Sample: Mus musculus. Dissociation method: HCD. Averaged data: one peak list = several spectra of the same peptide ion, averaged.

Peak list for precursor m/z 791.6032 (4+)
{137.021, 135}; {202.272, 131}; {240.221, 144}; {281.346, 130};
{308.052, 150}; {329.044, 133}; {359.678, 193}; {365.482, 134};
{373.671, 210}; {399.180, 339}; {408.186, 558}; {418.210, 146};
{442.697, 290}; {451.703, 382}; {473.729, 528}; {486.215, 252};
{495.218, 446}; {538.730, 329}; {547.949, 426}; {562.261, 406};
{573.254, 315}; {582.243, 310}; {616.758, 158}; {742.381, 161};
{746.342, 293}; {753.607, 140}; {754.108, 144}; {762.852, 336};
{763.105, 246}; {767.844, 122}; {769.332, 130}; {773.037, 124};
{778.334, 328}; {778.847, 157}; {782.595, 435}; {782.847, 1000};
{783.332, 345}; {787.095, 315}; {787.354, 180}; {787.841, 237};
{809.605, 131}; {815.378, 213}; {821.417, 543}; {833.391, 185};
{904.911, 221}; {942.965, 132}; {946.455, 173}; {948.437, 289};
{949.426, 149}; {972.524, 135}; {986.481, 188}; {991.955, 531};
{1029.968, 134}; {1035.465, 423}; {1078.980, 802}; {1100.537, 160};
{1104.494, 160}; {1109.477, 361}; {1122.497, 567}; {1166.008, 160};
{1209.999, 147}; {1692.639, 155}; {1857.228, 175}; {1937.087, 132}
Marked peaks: 1078.980 [y18²⁺], 1122.497 [y19²⁺], 408.186 [internal FPY], 821.417 [y13²⁺], 991.955 [y16²⁺], 473.729 [y7²⁺], 547.949 [y13³⁺], 1035.465 [y17²⁺], 562.261 [b5], 1109.477 [b21²⁺], 787.095 [p-H2O⁴⁺], 573.254 [y4], 746.342 [b7], 948.437 [y15²⁺], 904.911 [y14²⁺], 815.378 [b8-H2O], 986.481 [y17-H3PO4²⁺], 833.391 [b8], 787.354 [p-NH3⁴⁺], 946.455 [y7], 1166.008 [y20²⁺], 418.210 [b3], 942.965 [y16-H3PO4²⁺]
Candidates:
* [iTRAQ4plex]-ASDSGPSSSSSSSSS[Phospho]PPRTPFPYITC[Carbamidomethyl]HR (75%)
* [iTRAQ4plex]-ASDSGPSSSSSSSS[Phospho]SPPRTPFPYITC[Carbamidomethyl]HR (5%)
* anything else (20%)
The peaks do not settle the modification site.